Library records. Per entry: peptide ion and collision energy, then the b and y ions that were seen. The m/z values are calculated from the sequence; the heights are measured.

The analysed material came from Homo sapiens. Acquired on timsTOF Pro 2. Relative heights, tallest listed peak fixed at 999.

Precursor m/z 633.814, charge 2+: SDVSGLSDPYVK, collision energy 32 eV
[302.1347, 666] b3;
[389.1667, 476] b4;
[409.2445, 999] y3;
[446.1881, 780] b5;
[506.2973, 609] y4;
[559.2722, 476] b6;
[621.3243, 95] y5;
[708.3563, 542] y6;
[821.4404, 561] y7;
[858.3840, 124] b9;
[878.4618, 476] y8;
[965.4938, 742] y9

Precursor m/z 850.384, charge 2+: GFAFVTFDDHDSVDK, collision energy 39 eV
[205.0972, 250] b2;
[262.1397, 117] y2;
[276.1343, 483] b3;
[361.2082, 64] y3;
[423.2027, 619] b4;
[448.2402, 238] y4;
[522.2711, 520] b5;
[563.2672, 191] y5;
[623.3188, 162] b6;
[700.3260, 253] y6;
[770.3872, 110] b7;
[815.3530, 234] y7;
[885.4141, 23] b8;
[930.3799, 428] y8;
[1000.4411, 56] b9;
[1077.4484, 349] y9;
[1137.5000, 118] b10;
[1178.4960, 999] y10;
[1252.5270, 41] b11;
[1277.5645, 269] y11;
[1339.5590, 47] b12;
[1424.6328, 111] y12;
[1438.6273, 43] b13;
[1495.6699, 54] y13;
[1553.6543, 37] b14

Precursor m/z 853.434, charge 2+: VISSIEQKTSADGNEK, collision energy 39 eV
[387.2238, 267] b4;
[390.1983, 379] y3;
[447.2198, 637] y4;
[500.3079, 448] b5;
[562.2467, 267] y5;
[629.3505, 482] b6;
[633.2839, 215] y6;
[720.3159, 517] y7;
[757.4091, 474] b7;
[821.3635, 999] y8;
[885.5040, 500] b8;
[949.4585, 172] y9;
[986.5517, 336] b9;
[1077.5171, 103] y10;
[1144.6208, 603] b11;
[1206.5597, 482] y11;
[1259.6478, 95] b12;
[1316.6692, 190] b13;
[1319.6438, 190] y12;
[1493.7078, 86] y14;
[1559.7548, 388] b15

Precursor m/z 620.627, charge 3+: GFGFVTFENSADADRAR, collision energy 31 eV
[262.1186, 154] b3;
[352.1777, 47] y6²⁺;
[387.6963, 20] y7²⁺;
[402.2572, 103] y3;
[409.1870, 152] b4;
[431.2123, 140] y8²⁺;
[508.2554, 111] b5;
[552.7551, 81] y10²⁺;
[588.3212, 127] y5;
[609.3031, 75] b6;
[626.2892, 182] y11²⁺;
[676.8131, 999] y12²⁺;
[703.3482, 73] y6;
[726.3473, 676] y13²⁺;
[756.3715, 85] b7;
[774.3853, 135] y7;
[799.8815, 210] y14²⁺;
[828.3923, 981] y15²⁺;
[843.3813, 103] b16²⁺;
[861.4173, 190] y8;
[975.4603, 81] y9;
[1086.4891, 127] b10;
[1104.5028, 87] y10